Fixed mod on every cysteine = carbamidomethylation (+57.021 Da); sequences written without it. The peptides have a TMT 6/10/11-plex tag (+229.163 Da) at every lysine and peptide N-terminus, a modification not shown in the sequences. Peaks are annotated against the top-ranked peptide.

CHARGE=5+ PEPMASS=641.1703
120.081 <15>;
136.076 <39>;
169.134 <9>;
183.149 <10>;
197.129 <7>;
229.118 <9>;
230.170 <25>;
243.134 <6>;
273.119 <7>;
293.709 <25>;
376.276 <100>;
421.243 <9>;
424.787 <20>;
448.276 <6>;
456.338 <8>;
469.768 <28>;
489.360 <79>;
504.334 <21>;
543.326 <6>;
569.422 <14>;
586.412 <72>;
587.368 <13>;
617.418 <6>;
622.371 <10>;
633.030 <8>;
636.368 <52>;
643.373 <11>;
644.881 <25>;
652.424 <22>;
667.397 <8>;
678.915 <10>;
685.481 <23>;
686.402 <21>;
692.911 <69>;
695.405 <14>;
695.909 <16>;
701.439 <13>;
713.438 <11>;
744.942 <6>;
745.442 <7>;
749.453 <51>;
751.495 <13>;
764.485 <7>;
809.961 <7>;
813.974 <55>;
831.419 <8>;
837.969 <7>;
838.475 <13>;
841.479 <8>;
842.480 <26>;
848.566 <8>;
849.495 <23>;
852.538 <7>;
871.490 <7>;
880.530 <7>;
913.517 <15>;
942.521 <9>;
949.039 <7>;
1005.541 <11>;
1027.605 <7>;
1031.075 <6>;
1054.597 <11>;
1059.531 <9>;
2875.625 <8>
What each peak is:
- 376.276: y1
- 489.360: y2
- 586.412: y3
- 293.709: y3++
- 701.439: y4
- 636.368: b10++
- 692.911: b11++
- 749.453: b12++
- 813.974: b13++
- 849.495: b14++
- 913.517: b15++
- 949.039: b16++
- 1054.597: b19-H2O++
- 229.118: int ID
- 243.134: int EL
- 120.081: imm. F
- 136.076: imm. Y
- 230.170: whole tag
Leading candidate: GIIRPGTAFELLEAQAATGYVIDPIK
Probability correct: 0.90
Alternative assignments: none
PTMs: only the fixed ones; Elemental formula: C142[13C]8H243N33[15N]2O41; Monoisotopic mass: 3200.8215 Da; Precursor mass error: -2.0 ppm; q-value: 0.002; Organism: Homo sapiens

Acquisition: Material from Homo sapiens was analysed. Experimental condition: material: lung tissue; clinical group: never-smoker lung adenocarcinoma without EGFR or ALK alteration; extract: tryptic peptides, high-pH reversed-phase fraction, global proteome; fraction: 13. Digestion was done with trypsin. Acquired on Q Exactive with HCD.